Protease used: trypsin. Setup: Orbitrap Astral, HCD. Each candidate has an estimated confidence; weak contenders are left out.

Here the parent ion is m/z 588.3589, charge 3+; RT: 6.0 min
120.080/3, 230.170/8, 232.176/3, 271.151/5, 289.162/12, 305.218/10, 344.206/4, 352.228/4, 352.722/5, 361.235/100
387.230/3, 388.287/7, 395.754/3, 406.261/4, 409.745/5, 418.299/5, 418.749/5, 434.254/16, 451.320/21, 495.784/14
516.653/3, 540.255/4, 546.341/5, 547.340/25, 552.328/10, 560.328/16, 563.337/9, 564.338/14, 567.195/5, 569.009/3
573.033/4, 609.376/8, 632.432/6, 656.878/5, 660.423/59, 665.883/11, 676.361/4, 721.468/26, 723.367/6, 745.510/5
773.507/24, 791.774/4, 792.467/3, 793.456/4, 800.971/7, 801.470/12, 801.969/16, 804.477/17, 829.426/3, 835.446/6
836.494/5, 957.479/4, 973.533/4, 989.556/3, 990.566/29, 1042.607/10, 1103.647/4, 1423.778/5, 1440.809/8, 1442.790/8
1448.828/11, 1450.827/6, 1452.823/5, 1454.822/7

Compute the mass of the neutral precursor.
Computed: 1762.055 Da. Method: (m/z − 1.00728) × 3.

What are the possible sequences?
(tmtpro)-ELLLPGN(deam)NRK(tmtpro) (prob. 0.99)

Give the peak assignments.
y(1) at 451.320, y(3) at 721.468, y(3)^2+ at 361.235, y(4) at 836.494, y(4)^2+ at 418.749, y(6) at 990.566, y(6)^2+ at 495.784, y(7) at 1103.647, y(7)^2+ at 552.328, b(1) at 434.254, b(2) at 547.340, b(3) at 660.423, b(4) at 773.507, b(7) at 1042.607, b(9)^2+ at 656.878, y(3)-NH3^2+ at 352.722, y(6)-NH3 at 973.533, a(1) at 406.261, a(3) at 632.432, a(4) at 745.510, internal-NR at 271.151, internal-PGN(deam)NR at 540.255

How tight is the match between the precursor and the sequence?
-2.8 ppm, based on a calculated m/z of 588.3605.